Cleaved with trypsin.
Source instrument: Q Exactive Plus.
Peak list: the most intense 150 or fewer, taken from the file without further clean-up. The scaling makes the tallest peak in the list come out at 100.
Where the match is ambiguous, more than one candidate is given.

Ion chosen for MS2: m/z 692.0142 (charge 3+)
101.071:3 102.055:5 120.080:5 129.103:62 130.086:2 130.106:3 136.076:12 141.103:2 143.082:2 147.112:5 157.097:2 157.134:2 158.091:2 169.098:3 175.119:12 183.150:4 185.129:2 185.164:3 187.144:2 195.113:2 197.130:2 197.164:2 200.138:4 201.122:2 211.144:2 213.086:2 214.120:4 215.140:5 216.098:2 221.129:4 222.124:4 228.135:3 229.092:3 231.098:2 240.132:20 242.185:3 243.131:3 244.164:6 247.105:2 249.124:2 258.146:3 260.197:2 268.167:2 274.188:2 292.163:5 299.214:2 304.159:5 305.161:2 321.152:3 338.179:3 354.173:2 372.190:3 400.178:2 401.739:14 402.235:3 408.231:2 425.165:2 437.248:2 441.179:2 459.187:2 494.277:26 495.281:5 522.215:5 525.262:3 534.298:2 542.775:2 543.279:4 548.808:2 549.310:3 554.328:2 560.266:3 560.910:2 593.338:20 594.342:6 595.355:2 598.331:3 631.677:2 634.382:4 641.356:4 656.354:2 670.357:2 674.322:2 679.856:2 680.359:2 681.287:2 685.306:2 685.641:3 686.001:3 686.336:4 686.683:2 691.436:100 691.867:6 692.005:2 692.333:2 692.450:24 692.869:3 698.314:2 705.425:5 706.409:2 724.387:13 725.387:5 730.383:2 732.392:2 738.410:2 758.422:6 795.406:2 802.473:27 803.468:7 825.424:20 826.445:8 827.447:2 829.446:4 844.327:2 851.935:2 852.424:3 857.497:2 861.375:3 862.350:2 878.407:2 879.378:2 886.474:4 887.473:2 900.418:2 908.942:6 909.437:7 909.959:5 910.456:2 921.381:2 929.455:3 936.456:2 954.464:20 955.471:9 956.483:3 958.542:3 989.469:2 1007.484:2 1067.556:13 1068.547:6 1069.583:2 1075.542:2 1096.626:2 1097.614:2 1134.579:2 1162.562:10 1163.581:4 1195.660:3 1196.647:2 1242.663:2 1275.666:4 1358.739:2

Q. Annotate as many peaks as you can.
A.
- y1 +R, 175.119
- y2 +Y, 338.179
- y3 +V, 437.248
- y4 +G, 494.277
- y5 +V, 593.338
- y6 +M, 724.387
- y7 +T, 825.424
- y8 +E, 954.464
- y9 +L, 1067.556
- y10 +K, 1195.660
- y10++, 598.331
- y11 +Y, 1358.739
- y11++, 679.856
- y14++ +NTE, 851.935
- y15++ +N, 908.942
- b2 +EK, 258.146
- b3 +N, 372.190
- b7, 879.378
- b8 +K, 1007.484
- y1-NH3, 158.091
- y2-NH3, 321.152
- y8-H2O, 936.456
- y15-NH3++, 900.418
- b2-H2O, 240.132
- b3-H2O, 354.173
- b6-H2O, 698.314
- b7-H2O, 861.375
- b7-NH3, 862.350
- b8-H2O, 989.469
- a1, 102.055
- p-H2O+++, 686.001
- p-NH3+++, 686.336
- internal NNTE, 459.187
- imm. Y, 136.076
- y4 iso1, 495.281
- y5 iso1, 594.342
- y11++ iso1, 680.359
- y6 iso1, 725.387
- y15++ iso1, 909.437
- y8 iso1, 955.471
- y8 iso2, 956.483

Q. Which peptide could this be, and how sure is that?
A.
1) EKNNTEYKLETMVGVYR (confidence 99%)

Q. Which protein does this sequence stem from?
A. Small ribosomal subunit protein eS7x (RPS7C, Q8LD03), residues 159 to 175; it is shared, with other genes numbering 1.